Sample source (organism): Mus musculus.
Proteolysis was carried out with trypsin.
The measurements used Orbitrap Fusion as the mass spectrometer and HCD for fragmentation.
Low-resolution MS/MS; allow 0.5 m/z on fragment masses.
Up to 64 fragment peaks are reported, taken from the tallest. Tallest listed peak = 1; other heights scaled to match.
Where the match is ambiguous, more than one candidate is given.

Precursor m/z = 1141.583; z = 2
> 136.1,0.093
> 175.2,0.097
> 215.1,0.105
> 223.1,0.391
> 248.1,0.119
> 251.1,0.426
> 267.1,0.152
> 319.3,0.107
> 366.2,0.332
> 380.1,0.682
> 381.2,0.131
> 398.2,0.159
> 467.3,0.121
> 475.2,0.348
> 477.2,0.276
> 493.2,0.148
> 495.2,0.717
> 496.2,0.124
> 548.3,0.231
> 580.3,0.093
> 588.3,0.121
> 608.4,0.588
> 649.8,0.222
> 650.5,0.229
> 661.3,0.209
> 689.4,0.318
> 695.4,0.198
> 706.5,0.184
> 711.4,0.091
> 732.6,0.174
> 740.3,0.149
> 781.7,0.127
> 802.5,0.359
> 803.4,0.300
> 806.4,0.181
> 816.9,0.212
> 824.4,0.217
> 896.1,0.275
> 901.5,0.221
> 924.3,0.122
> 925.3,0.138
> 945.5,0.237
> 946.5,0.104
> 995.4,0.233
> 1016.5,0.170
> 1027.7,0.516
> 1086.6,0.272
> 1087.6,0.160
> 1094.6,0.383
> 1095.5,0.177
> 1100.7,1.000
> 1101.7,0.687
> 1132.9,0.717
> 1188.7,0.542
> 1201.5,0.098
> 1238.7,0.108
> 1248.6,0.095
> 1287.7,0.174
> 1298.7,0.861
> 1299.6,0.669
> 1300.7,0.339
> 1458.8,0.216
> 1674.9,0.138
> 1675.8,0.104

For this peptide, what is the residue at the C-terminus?
K, that is, lysine.

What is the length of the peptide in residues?
Number of residues: 24.

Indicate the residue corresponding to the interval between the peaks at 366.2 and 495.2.
The gap amounts to 129.0; the matching residue is glutamate (E) at residue mass 129.0.

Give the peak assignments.
y2 +TK (248.1) | y3 +A (319.3) | y6 +ASA (548.3) | y7 +L (661.3) | y8 +A (732.6) | y9 +A (803.4) | y11 +AA (945.5) | y12 +A (1016.5) | y14 +AT (1188.7) | y15 +V (1287.7) | y17 +GN (1458.8) | y19 +SE (1674.9) | y22++ +HEI (1027.7) | b3 +VEH (366.2) | b4 +E (495.2) | b5 +I (608.4) | b6 +S (695.4) | b7 +E (824.4) | b9 +GN (995.4) | b10 +V (1094.6) | b15++ (740.3) | b7-H2O (806.4) | b12-H2O (1248.6) | a4 (467.3) | a5 (580.3) | b4-H2O or y5 (477.2) | p-H2O++ (1132.9) | b4 M+1 (496.2) | y11 M+1 (946.5) | b10 M+1 (1095.5) | y19 M+1 (1675.8)

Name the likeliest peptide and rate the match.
{"VEHEISEGNVATAAAAALASAATK": "99%"}

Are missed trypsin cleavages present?
Count: 0.